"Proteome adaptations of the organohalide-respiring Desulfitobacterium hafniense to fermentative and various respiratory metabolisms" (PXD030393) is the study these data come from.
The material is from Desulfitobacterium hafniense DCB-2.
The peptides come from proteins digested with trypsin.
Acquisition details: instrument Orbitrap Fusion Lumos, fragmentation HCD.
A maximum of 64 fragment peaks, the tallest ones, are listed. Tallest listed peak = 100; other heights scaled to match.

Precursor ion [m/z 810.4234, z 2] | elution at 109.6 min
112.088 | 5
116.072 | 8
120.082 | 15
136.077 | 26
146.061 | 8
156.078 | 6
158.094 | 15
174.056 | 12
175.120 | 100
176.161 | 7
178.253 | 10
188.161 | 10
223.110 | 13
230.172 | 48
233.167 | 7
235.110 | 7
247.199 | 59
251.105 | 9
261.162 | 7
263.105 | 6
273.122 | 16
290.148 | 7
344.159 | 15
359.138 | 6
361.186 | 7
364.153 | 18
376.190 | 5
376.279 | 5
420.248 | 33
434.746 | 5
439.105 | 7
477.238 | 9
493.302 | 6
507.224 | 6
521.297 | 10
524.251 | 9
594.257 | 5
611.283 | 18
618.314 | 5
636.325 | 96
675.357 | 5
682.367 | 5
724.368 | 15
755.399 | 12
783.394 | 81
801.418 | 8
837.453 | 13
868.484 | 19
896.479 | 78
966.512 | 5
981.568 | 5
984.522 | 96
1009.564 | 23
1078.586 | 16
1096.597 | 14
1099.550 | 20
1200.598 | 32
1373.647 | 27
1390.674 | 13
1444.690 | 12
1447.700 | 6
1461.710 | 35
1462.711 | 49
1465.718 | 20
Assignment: [+229.1629]-W[+3.9949]TDFLISYADR
Certainty: 90%
Alternatives: none found
Modifications: a TMT 6/10/11-plex tag on the N-terminus and oxidation to kynurenine on W1; Intensity explained: 75%; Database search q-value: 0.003; Protein match: Peptidoglycan-binding LysM (Dhaf_2273, B8FSU3); Residues: 180-190; Precursor neutral mass: 1618.832 Da; Residues whose order the peaks leave open: none
Ion assignments:
ion	m/z
y1	175.120
y2	290.148
y3	361.186
y4	524.251
y5	611.283
y6	724.368
y7	837.453
y8	984.522
y9	1099.550
y10	1200.598
b1	420.248
b2	521.297
b3	636.325
b4	783.394
b5	896.479
b6	1009.564
b7	1096.597
y1-NH3	158.094
y2-NH3	273.122
y3-NH3	344.159
y4-NH3	507.224
y5-NH3	594.257
y8-H2O	966.512
b3-H2O	618.314
b7-H2O	1078.586
a2	493.302
a4	755.399
a5	868.484
a6	981.568
p-H2O²⁺	801.418
int SY-CO	223.110
int FL-CO	233.167
int YA	235.110
int SY	251.105
int FL	261.162
int DF	263.105
int TDF	364.153
int DFL	376.190
int TDFL	477.238
Imm-R-NH3	112.088
Imm-F	120.082
Imm-Y	136.077
intact tag	230.172